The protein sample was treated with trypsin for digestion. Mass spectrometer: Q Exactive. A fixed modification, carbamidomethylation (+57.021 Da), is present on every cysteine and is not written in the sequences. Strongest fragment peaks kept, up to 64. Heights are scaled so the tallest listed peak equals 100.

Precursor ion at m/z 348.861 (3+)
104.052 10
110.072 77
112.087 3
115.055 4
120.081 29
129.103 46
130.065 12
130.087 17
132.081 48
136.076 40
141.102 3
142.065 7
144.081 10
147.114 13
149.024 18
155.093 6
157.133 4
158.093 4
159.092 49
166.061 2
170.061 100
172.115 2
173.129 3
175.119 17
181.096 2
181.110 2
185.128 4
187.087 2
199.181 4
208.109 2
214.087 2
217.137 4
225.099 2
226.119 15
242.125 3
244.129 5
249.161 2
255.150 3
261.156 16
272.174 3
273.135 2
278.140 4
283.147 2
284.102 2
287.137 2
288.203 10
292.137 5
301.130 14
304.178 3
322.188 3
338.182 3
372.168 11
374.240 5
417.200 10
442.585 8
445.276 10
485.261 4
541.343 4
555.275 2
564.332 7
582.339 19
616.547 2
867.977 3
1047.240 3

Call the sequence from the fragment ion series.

With a charge of 3+, the precursor at m/z 348.861 amounts to 1043.561 Da as a neutral molecule.

y ions, from the C-terminus, starting at water plus a proton (19.018):
y1 147.114: +128.096 = K
y2 261.156: +114.042 = N
y3 374.240: +113.084 = L/I
y4 445.276: +71.036 = A
y5 582.339: +137.063 = H
Step from the final y ion to the whole peptide (MH+): 462.23 = a gap (residues unknown)

Partial sequence: [gap 462.23]HALNK. I and L are not distinguished.

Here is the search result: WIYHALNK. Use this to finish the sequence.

Gap 462.23 -> WIY (462.227)
The peptide's calculated mass is 1043.555 Da.

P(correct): 99%
Peak identities: 110.072 = immonium H, 129.103 = y1-18, 130.087 = y1-17, 136.076 = immonium Y, 147.114 = y1, 159.092 = immonium W, 244.129 = y2-17, 261.156 = y2, 272.174 = a2, 322.188 = internal HAL, 372.168 = internal YHA, 374.240 = y3, 445.276 = y4, 582.339 = y5